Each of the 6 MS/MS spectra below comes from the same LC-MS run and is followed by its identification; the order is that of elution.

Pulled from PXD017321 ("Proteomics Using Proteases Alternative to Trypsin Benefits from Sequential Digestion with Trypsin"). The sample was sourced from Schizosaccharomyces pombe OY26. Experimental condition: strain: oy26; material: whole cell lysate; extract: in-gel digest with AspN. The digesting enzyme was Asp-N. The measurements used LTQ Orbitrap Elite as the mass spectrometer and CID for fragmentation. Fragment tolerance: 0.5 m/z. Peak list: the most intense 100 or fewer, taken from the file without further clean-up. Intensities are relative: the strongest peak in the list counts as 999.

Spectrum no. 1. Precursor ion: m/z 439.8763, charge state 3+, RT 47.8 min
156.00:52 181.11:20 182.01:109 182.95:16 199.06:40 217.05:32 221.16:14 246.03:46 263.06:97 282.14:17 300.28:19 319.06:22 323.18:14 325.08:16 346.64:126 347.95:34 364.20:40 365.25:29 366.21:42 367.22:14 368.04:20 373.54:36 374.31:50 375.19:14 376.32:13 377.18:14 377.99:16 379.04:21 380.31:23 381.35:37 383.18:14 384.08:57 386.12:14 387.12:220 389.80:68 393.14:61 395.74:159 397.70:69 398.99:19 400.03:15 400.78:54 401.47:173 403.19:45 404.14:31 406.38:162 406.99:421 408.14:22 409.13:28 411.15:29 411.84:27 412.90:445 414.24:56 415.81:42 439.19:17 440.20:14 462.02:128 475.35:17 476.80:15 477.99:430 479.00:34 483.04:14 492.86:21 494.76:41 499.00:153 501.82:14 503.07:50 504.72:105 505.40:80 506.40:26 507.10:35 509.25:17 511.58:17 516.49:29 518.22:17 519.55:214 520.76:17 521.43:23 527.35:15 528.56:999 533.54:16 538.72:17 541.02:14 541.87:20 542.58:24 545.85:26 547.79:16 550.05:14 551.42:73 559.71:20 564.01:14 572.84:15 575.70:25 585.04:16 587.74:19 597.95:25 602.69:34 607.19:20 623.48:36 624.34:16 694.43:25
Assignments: 156.00 y1 | 263.06 b2 | 364.20 b3 | 366.21 y3 | 367.22 y3+i | 412.90 b7(2+) | 477.99 y8(2+) | 519.55 y9-H2O(2+) | 528.56 y9(2+) | 623.48 y5 | 694.43 y6
Peptide call: DM[Oxidation]TPYAEKPIH
Match probability: 99%
Lower-ranked matches: none
Precursor mass error: -0.0 ppm | Measured neutral mass: 1316.607 Da

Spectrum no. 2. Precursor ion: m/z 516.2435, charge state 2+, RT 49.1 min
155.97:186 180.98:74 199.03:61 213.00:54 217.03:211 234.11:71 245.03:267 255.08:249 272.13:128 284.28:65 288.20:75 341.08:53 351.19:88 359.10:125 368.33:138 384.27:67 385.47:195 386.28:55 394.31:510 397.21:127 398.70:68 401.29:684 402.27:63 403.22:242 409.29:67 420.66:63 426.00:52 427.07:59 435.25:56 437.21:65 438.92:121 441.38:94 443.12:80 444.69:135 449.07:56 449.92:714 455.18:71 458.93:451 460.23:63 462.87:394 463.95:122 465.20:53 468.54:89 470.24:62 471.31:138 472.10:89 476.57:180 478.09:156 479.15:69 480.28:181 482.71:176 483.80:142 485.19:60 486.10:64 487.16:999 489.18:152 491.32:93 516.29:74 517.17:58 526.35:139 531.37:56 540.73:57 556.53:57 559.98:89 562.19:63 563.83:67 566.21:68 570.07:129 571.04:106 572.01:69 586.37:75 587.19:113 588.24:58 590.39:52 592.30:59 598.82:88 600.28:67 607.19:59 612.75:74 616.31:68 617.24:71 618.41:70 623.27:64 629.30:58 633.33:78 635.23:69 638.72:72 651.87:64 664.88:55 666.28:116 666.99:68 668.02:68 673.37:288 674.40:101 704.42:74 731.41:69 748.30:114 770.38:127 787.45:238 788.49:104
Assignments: 155.97 y1 | 217.03 a2 | 245.03 b2 | 284.28 y2 | 341.08 b3-H2O | 359.10 b3 | 394.31 y6(2+) | 397.21 y3 | 449.92 y7-H2O(2+) | 458.93 y7(2+) | 489.18 b4-NH3 | 526.35 y4 | 617.24 b5-H2O | 635.23 b5 | 673.37 y5 | 674.40 y5+i | 748.30 b6 | 770.38 y6-NH3 | 787.45 y6 | 788.49 y6+i
Peptide call: DENFELKH
Match probability: 99%
Lower-ranked matches: none
Precursor mass error: +0.5 ppm | Measured neutral mass: 1030.472 Da

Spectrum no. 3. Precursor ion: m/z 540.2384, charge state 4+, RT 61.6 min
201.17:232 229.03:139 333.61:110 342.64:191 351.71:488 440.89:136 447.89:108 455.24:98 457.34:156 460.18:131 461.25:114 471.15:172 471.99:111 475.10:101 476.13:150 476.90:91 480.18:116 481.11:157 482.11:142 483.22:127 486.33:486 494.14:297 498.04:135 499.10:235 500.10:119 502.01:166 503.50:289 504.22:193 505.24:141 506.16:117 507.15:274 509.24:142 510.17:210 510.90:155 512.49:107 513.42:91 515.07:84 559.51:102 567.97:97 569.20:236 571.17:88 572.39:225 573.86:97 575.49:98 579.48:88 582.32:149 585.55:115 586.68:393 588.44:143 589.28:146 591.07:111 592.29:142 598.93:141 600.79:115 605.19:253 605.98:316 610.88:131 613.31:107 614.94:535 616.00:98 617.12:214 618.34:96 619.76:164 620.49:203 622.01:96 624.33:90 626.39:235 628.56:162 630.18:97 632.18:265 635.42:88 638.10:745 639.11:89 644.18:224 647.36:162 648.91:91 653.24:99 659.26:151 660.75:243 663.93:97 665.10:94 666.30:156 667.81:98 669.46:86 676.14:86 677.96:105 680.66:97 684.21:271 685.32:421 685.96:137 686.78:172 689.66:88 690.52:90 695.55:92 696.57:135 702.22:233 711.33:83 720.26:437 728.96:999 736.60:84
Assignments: 229.03 b2 | 351.71 y6(2+) | 486.33 b12(3+) or y12(3+) | 605.19 y5 | 702.22 y6 | 728.96 b12(2+)
Peptide call: DIFNGRKYEDMSPSTHNM[Oxidation]
Match probability: 95%
Lower-ranked matches: none
Precursor mass error: -0.5 ppm | Measured neutral mass: 2156.924 Da

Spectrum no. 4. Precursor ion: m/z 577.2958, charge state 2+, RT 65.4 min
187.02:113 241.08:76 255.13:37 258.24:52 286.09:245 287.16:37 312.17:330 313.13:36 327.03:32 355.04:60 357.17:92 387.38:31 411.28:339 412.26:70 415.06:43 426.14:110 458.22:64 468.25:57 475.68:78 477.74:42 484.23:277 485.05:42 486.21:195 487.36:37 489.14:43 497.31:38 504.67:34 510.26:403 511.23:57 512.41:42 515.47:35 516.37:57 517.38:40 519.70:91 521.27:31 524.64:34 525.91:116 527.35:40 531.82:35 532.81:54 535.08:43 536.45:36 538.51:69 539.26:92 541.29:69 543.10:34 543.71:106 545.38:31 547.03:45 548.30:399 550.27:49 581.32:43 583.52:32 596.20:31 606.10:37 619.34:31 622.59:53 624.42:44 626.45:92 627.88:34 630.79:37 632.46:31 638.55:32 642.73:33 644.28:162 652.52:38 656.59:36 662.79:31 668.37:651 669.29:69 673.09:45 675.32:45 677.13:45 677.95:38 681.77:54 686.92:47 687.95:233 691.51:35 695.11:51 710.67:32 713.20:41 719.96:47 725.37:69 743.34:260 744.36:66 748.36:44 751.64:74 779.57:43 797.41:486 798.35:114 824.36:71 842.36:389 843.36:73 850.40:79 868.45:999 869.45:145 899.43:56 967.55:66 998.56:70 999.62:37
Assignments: 187.02 b2 | 255.13 y2 | 286.09 b3 | 312.17 y3 | 357.17 b4 | 411.28 y4 | 412.26 y4+i | 458.22 a5 | 468.25 b5-H2O | 484.23 y10(2+) | 486.21 b5 | 487.36 b5+i | 510.26 y5 | 511.23 y5+i | 519.70 y11(2+) | 581.32 y6 | 644.28 b7 | 668.37 y7 | 669.29 y7+i | 725.37 b8-H2O | 743.34 b8 | 744.36 b8+i | 797.41 y8 | 798.35 y8+i | 824.36 b9-H2O | 842.36 b9 | 843.36 b9+i | 850.40 y9-H2O | 868.45 y9 | 869.45 y9+i | 899.43 b10 | 967.55 y10 | 998.56 b11 | 999.62 b11+i
Peptide call: DAVAESAVVGVH
Match probability: 99%
Lower-ranked matches: none
Precursor mass error: -0.4 ppm | Measured neutral mass: 1152.577 Da

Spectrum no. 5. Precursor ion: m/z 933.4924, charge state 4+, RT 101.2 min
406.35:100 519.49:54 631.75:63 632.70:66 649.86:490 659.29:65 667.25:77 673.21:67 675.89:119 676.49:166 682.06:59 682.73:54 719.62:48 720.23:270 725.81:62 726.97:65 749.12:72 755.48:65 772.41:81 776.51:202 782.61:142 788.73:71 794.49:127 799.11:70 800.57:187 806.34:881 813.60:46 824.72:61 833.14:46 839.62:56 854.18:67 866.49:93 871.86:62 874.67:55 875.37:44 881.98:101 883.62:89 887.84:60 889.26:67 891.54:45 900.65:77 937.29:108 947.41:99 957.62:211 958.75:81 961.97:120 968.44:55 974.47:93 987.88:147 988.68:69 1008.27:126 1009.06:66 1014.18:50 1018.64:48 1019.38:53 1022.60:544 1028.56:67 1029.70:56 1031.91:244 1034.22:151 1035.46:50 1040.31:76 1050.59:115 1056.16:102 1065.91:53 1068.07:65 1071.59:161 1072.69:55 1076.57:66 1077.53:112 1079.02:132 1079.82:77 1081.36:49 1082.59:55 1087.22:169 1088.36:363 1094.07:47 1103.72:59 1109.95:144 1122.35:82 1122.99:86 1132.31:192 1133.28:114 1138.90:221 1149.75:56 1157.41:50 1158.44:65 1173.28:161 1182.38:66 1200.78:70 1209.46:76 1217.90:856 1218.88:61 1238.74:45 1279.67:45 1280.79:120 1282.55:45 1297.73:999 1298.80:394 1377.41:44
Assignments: 406.35 y4 | 957.62 y9 | 958.75 y9+i | 987.88 b18(2+) | 1022.60 b19-H2O(2+) | 1031.91 b19(2+) | 1034.22 b29(3+) | 1071.59 y10 | 1072.69 y10+i | 1088.36 b20(2+) | 1173.28 b22-H2O(2+) | 1200.78 y11 | 1217.90 b23(2+) | 1297.73 y12 | 1298.80 y12+i
Peptide call: PEQLVLRATLEGHSGWVTSLSTAPENPDILLSGSR
Match probability: 90%
Lower-ranked matches: none
Precursor mass error: +2.1 ppm | Measured neutral mass: 3729.940 Da

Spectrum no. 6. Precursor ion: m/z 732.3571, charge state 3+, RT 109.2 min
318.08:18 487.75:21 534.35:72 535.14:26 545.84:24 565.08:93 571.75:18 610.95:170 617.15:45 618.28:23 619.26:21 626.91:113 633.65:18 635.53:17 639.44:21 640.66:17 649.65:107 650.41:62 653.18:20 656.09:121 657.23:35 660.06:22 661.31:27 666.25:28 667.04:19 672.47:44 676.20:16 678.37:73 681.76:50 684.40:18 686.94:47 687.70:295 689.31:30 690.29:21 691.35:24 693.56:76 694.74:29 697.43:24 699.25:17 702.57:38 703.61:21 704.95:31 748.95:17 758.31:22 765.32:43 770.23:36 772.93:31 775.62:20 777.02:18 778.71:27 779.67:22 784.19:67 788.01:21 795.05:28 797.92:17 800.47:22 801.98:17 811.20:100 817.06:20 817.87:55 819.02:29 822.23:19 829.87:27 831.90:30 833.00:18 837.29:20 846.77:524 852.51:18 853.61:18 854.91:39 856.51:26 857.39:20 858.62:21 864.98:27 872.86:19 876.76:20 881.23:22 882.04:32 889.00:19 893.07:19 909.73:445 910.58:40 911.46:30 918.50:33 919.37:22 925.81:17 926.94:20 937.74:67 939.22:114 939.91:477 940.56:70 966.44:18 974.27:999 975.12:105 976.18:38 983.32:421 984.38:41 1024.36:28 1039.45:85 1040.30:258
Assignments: 626.91 b15(3+) | 811.20 b13(2+) | 846.77 b14(2+) | 939.91 b15(2+) | 974.27 b16-H2O(2+) or b8 | 983.32 b16(2+) | 1039.45 b17(2+) | 1040.30 y17(2+)
Peptide call: DQSRFARIDELEC[Carbamidomethyl]AWSLV
Match probability: 99%
Lower-ranked matches: none
Precursor mass error: +0.8 ppm | Measured neutral mass: 2194.049 Da